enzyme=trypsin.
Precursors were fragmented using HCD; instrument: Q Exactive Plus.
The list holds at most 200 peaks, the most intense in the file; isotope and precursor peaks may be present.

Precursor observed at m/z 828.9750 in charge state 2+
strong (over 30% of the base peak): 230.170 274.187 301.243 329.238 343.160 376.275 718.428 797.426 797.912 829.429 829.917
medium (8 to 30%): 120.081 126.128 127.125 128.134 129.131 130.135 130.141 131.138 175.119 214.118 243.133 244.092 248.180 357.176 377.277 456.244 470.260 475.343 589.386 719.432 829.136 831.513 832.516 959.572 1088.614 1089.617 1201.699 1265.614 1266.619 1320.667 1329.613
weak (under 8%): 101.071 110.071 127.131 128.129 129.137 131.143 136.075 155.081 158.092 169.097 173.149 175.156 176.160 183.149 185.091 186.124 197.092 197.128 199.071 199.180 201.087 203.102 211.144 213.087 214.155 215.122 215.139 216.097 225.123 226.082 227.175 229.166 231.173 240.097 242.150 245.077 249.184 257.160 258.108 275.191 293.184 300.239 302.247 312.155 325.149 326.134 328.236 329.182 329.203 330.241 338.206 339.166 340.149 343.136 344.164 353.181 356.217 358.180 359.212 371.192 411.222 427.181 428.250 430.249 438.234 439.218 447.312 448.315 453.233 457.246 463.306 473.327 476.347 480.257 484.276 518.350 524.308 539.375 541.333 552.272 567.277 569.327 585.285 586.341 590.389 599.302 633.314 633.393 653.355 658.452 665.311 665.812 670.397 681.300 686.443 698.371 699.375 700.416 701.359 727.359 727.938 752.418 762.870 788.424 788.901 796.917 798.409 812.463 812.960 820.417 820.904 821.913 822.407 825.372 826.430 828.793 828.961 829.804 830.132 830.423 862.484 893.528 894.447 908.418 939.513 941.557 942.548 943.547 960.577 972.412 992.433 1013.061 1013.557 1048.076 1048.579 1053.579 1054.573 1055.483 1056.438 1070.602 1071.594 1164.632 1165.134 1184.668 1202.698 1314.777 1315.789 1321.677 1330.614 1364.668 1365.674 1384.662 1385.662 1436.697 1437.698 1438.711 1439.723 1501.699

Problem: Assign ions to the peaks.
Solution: 376.28 [y(1) +K(tmt)], 475.34 [y(2) +V], 589.39 [y(3) +N], 718.43 [y(4) +E], 831.51 [y(5) +I], 959.57 [y(6) +Q], 1088.61 [y(7) +E], 1201.70 [y(8) +L], 1314.78 [y(9) +L], 214.12 [b(2) +VN], 343.16 [b(3) +E], 456.24 [b(4) +L], 569.33 [b(5) +L], 698.37 [b(6) +E], 826.43 [b(7) +Q], 939.51 [b(8) +I], 700.42 [y(4)-H2O], 941.56 [y(6)-H2O], 942.55 [y(6)-NH3], 1070.60 [y(7)-H2O], 1184.67 [y(8)-NH3], 197.09 [b(2)-NH3], 325.15 [b(3)-H2O], 326.13 [b(3)-NH3], 438.23 [b(4)-H2O], 439.22 [b(4)-NH3], 186.12 [a(2)], 428.25 [a(4)], 541.33 [a(5)], 338.21 [internal-ELL-H2O], 339.17 [internal-NEL-H2O], 353.18 [internal-LEQ-H2O], 356.22 [internal-ELL], 357.18 [internal-NEL], 371.19 [internal-LEQ], 470.26 [internal-NELL], 484.28 [internal-LLEQ], 101.07 [imm(Q)], 230.17 [whole tag], 126.13 [reporter ion], 127.13 [reporter ion], 127.13 [reporter ion], 128.13 [reporter ion], 128.13 [reporter ion], 129.13 [reporter ion], 129.14 [reporter ion], 130.14 [reporter ion], 130.14 [reporter ion], 131.14 [reporter ion], 131.14 [reporter ion], 215.12 [b(2) M+1], 231.17 [whole tag M+1], 344.16 [b(3) M+1], 358.18 [internal-NEL M+1], 377.28 [y(1) M+1], 457.25 [b(4) M+1], 476.35 [y(2) M+1], 590.39 [y(3) M+1], 699.38 [b(6) M+1], 719.43 [y(4) M+1], 832.52 [y(5) M+1], 943.55 [y(6)-NH3 M+1], 960.58 [y(6) M+1], 1089.62 [y(7) M+1], 1202.70 [y(8) M+1], 1315.79 [y(9) M+1]

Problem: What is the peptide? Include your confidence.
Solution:
#1 VNELLEQIENVK(tmt) (prob. 99%)

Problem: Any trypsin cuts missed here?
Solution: The peptide contains none.